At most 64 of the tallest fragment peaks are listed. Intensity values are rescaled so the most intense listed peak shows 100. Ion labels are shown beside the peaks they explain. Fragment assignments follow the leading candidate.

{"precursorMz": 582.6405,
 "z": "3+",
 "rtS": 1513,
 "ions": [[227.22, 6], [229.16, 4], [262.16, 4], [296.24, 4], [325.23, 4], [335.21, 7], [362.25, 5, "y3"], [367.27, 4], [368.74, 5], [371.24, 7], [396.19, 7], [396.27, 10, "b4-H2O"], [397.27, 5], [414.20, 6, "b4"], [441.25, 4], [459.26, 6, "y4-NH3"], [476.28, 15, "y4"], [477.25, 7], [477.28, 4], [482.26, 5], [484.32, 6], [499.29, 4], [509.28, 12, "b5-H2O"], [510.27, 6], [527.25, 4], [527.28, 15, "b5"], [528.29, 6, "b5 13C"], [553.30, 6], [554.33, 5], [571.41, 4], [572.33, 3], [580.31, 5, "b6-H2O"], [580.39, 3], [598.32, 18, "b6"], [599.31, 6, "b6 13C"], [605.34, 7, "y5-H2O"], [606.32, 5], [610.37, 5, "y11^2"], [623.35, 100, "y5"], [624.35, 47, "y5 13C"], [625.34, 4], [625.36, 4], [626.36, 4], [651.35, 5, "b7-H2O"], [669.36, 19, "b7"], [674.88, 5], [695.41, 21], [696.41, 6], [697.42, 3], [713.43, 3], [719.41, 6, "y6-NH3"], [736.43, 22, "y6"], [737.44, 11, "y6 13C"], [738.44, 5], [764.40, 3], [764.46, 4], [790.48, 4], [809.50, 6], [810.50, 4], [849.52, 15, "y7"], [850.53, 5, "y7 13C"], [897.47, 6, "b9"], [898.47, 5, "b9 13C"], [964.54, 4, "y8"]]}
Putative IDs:
1) DSPNIAALDLLFNSQK (very strong)
Share of listed intensity explained: 64%
Bonds covered: 10 of 15
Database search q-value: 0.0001
Species: Saccharomyces cerevisiae
Observed mass: 1744.900 Da
Stretches of unproven order: D1-N4, S14-K16

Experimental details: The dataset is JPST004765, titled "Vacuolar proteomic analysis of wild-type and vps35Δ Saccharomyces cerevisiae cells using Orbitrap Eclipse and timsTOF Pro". In terms of species, the sample is from Saccharomyces cerevisiae. Sample details: strain: BY4741; material: isolated vacuoles; genotype: vps35 deletion; time: stationary phase. Protease for the digest: trypsin. The fragment scans are low resolution (about ±0.5 m/z).